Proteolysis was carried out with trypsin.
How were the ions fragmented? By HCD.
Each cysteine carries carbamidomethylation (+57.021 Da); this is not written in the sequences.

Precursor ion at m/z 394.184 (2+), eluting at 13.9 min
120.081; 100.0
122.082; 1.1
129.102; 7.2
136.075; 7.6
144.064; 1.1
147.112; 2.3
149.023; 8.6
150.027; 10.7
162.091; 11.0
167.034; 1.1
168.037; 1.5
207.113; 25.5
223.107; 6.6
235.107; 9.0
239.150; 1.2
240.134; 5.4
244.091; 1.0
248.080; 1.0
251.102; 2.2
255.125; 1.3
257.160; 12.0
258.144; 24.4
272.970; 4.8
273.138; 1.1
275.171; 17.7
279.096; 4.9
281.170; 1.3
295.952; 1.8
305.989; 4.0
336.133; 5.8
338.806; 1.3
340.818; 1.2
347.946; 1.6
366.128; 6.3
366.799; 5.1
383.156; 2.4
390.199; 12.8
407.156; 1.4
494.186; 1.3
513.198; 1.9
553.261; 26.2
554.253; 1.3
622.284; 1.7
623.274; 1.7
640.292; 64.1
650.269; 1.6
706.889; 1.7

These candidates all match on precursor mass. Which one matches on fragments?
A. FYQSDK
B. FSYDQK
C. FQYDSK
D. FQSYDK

Answer: B

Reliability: very high, 99%
Labelled peaks: immonium F at 120.08; y5 at 640.29; y4 at 553.26; a2 at 207.11; y2-NH3 at 258.14; y2 at 275.17; y3 at 390.20; y2-H2O at 257.16; b2 at 235.11; immonium Y at 136.08; y1-H2O at 129.10; int(SY-CO) at 223.11; int(SYD) at 366.13; int(YD) at 279.10; y1 at 147.11; int(SY) at 251.10; b4 at 513.20; y5-H2O at 622.28; int(YDQ) at 407.16; int(SYDQ) at 494.19; int(DQ) at 244.09